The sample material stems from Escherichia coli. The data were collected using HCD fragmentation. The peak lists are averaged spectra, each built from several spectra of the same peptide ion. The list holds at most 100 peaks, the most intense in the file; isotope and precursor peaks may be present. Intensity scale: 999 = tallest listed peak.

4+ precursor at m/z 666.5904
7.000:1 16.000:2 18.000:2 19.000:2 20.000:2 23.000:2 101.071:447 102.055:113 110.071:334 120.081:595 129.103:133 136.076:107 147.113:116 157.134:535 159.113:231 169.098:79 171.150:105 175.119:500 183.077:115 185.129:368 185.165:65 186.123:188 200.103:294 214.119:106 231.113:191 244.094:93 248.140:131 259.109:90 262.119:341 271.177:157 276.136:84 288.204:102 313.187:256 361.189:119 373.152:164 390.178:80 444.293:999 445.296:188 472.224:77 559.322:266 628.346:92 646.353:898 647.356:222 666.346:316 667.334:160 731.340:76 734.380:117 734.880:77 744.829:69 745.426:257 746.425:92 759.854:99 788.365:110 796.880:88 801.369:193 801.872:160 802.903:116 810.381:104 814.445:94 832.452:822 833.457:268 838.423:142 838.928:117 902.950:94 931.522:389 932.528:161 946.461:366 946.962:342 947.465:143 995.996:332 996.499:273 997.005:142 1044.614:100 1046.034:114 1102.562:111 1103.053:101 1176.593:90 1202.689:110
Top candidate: IAQFNVVSEAHNEGTIVSVSDGVIR with a sodium ion in place of a proton (+21.982 Da) (unlocalised)
Chance of being right: 0.99
Protein's organism: Escherichia coli
Fragment matches: 101.071 imm(Q), 102.055 imm(E), 110.071 imm(H), 120.081 imm(F), 157.134 a2, 175.119 y1, 185.129 b2, 186.123 internal NV-CO, 200.103 internal AQ, 214.119 internal NV, 244.094 internal NE, 248.140 internal QF-CO, 262.119 internal FN, 271.177 y2-NH3, 276.136 internal QF, 288.204 y2, 313.187 b3, 361.189 internal FNV, 390.178 internal QFN, 444.293 y4, 445.296 y4 isotope, 559.322 y5, 628.346 y6-H2O, 646.353 y6, 647.356 y6 isotope, 731.340 b13^2+, 745.426 y7, 746.425 y7 isotope, 759.854 b14^2+, 801.369 b15-H2O^2+, 801.872 b15-H2O^2+ isotope, 810.381 b15^2+, 814.445 y8-H2O, 832.452 y8, 833.457 y8 isotope, 902.950 y17^2+, 931.522 y9, 932.528 y9 isotope, 946.461 y18^2+, 946.962 y18^2+ isotope, 947.465 y18^2+ 2nd isotope, 995.996 y19^2+, 996.499 y19^2+ isotope, 997.005 y19^2+ 2nd isotope, 1044.614 y10, 1102.562 y21^2+, 1103.053 y21^2+ isotope, 1202.689 y12